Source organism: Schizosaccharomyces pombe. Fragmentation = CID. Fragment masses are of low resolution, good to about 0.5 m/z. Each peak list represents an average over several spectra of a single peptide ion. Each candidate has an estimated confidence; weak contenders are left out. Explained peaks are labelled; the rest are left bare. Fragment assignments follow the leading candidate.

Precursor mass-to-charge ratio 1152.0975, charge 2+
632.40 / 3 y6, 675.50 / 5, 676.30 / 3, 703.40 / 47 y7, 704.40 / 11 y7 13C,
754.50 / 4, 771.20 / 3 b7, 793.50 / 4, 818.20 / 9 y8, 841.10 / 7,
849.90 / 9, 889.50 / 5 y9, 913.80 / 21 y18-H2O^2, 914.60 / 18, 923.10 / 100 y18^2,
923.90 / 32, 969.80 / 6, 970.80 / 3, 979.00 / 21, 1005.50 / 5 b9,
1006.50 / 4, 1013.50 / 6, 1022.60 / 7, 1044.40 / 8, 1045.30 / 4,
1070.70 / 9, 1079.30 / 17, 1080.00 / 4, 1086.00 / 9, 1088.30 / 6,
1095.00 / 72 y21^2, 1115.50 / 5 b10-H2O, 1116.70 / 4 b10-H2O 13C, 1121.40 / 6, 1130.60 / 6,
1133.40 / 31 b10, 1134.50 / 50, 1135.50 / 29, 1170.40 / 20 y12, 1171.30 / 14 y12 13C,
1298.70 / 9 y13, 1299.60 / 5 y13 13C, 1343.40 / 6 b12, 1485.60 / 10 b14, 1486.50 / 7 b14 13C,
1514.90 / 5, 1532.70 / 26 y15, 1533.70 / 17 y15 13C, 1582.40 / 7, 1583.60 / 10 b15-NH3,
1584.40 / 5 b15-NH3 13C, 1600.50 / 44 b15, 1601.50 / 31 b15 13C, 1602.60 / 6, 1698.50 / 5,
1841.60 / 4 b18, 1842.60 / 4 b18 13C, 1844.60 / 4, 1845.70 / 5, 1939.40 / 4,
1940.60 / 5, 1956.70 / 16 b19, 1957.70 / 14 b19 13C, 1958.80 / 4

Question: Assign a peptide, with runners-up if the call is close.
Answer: DTLEPNTPHKPLAADAGLDSLK [0.99]

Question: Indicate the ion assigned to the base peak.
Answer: m/z 923.10, ion y18^2, the last 18 residues (PNTPHKPLAADAGLDSLK), charge 2+.

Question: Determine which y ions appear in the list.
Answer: y6, y7, y8, y9, y12, y13, y15, y18 and y21.

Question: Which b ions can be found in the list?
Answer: b7, b9, b10, b12, b14, b15, b18 and b19.

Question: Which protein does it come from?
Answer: Probable succinate dehydrogenase [ubiquinone] flavoprotein subunit, mitochondrial (sdh1, Q9UTJ7), residues 467 to 488.